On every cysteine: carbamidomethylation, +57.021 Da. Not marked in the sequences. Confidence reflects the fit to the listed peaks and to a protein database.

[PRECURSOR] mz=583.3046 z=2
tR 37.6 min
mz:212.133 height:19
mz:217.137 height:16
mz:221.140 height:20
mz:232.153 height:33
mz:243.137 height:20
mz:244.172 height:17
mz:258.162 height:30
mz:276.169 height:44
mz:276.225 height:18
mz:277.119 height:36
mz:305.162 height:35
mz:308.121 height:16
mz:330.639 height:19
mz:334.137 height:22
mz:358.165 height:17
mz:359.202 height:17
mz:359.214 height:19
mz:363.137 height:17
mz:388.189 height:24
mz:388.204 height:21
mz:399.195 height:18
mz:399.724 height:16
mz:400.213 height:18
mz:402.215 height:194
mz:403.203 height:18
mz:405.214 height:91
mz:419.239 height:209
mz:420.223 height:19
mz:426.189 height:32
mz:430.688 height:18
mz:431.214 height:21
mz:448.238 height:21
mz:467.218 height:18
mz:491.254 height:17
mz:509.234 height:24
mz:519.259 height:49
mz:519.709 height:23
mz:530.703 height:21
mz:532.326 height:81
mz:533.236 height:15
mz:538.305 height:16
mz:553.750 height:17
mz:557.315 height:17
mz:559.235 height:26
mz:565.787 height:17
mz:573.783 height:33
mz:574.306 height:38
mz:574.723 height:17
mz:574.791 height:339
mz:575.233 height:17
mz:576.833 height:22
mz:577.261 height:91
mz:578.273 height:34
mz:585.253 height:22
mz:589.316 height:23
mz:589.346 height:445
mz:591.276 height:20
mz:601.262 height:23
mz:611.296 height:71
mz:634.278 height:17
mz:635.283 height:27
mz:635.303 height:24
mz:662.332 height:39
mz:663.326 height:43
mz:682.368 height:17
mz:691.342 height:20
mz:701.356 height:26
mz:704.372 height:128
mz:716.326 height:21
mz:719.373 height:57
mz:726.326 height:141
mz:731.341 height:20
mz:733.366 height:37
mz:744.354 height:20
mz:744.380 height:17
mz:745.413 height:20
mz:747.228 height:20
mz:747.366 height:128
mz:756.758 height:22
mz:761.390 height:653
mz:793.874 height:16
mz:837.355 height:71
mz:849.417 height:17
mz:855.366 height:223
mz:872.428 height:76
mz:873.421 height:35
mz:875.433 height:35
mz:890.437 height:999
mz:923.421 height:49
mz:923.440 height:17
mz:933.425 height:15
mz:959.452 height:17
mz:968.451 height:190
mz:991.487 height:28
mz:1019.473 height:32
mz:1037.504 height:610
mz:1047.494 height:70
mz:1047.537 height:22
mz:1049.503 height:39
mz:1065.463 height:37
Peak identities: 419.239: y3 +PFR, 532.326: y4 +L, 589.346: y5 +G, 704.372: y6 +D, 761.390: y7 +G, 890.437: y8 +E, 1037.504: y9 +F, 519.259: y9 2+, 276.169: b2 +KF, 405.214: b3 +E, 577.261: b5 +GD, 634.278: b6 +G, 747.366: b7 +L, 991.487: b9 +PF, 305.162: y2-NH3, 402.215: y3-NH3, 872.428: y8-H2O, 258.162: b2-H2O, 388.189: b3-NH3, 719.373: a7, 574.791: precursor-NH3 2+, 277.119: internal-FE, 334.137: internal-FEG
ID: KFEGDGLPFR
Conf.: 0.99
Lower-ranked matches: nothing close
Modifications: none
Calculated monoisotopic mass: 1164.5928 Da
Precursor error: +1.6 ppm
Share of listed intensity explained: 65%
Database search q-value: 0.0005
Precursor neutral mass: 1164.595 Da

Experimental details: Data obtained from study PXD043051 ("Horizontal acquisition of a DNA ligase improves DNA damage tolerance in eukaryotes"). Derived from Adineta vaga. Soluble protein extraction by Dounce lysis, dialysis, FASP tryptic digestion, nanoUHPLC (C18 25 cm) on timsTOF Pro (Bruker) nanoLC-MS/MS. Experimental condition: material: whole animal soluble protein extract. The enzyme used for digestion was trypsin. The experiment used timsTOF Pro as its mass spectrometer.